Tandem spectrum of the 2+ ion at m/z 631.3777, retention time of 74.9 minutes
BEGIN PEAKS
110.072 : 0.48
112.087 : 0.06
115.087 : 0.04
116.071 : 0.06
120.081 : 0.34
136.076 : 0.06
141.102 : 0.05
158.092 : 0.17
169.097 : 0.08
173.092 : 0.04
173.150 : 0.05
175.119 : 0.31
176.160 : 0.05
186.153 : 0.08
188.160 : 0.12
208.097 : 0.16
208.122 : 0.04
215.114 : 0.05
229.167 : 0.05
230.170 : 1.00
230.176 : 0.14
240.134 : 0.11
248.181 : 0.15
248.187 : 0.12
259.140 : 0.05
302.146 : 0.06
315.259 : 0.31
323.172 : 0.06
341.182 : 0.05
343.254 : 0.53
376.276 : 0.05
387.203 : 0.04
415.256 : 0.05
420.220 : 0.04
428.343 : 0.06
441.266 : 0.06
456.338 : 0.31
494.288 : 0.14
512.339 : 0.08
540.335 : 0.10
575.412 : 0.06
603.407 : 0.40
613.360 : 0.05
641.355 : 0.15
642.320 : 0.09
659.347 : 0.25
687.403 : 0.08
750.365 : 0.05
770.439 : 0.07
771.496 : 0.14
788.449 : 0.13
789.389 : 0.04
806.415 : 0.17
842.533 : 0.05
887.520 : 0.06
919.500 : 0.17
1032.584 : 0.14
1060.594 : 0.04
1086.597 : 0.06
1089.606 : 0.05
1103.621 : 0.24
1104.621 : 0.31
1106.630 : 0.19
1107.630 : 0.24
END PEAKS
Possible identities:
1. (tmt)-LIFPAATSGR, 99%
Mods: a TMT 6/10/11-plex tag on the N-terminus
Formula: C55[13C]4H97N14[15N]O15
Calculated mass: 1260.7393 Da
Intensity explained: 53%
Bond coverage: 6 of 9
Measured neutral mass: 1260.741 Da
Assigned peaks: 175.119 [y1]; 420.220 [y4]; 659.347 [y7]; 806.415 [y8]; 919.500 [y9]; 343.254 [b1]; 456.338 [b2]; 603.407 [b3]; 771.496 [b5]; 842.533 [b6]; 158.092 [y1-NH3]; 215.114 [y2-NH3]; 302.146 [y3-NH3]; 642.320 [y7-NH3]; 789.389 [y8-NH3]; 315.259 [a1]; 428.343 [a2]; 575.412 [a3]; 240.134 [PAA internal]; 341.182 [PAAT internal]; 387.203 [FPAA internal]; 112.087 [immonium R-NH3]; 120.081 [immonium F]; 230.170 [intact tag]

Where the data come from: Material from Homo sapiens was analysed. Sample details: run type: fraction series; material: cells; fraction: 8. The protease used was trypsin. Instrument = Q Exactive HF; fragmentation = HCD.